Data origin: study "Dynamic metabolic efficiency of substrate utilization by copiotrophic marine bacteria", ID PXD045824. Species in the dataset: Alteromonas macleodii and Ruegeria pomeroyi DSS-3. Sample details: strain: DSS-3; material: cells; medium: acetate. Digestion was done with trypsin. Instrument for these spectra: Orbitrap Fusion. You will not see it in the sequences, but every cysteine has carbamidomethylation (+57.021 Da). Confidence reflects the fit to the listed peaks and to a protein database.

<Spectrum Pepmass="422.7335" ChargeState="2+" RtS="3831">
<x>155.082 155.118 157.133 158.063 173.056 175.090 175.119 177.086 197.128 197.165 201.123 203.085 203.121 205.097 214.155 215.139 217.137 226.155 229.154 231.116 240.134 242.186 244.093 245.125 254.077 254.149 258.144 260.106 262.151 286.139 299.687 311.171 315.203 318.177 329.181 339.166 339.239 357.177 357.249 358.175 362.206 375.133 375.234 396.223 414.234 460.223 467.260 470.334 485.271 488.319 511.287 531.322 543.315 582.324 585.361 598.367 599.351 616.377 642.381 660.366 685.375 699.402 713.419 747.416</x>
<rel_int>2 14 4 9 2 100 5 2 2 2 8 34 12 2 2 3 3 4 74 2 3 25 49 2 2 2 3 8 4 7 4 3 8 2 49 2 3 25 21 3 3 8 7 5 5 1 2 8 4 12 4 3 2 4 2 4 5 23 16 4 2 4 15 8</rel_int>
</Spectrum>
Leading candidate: MAGDIKPL
Confidence: high
Could also be: none close
Mods: none
Chemical formula: C37H65N9O11S
Precursor mass error: +0.0 ppm
Backbone bonds with an ion: 6 of 7
Organism: Ruegeria pomeroyi
Observed mass: 843.452 Da
Matched peaks: 229.154 is y2, 357.249 is y3, 470.334 is y4, 585.361 is y5, 642.381 is y6, 713.419 is y7, 203.085 is b2, 260.106 is b3, 375.133 is b4, 339.239 is y3-18, 175.090 is a2, 173.056 is GD internal, 226.155 is KP internal, 242.186 is IK internal, 244.093 is AGD internal, 286.139 is GDI internal, 357.177 is AGDI internal, 414.234 is GDIK internal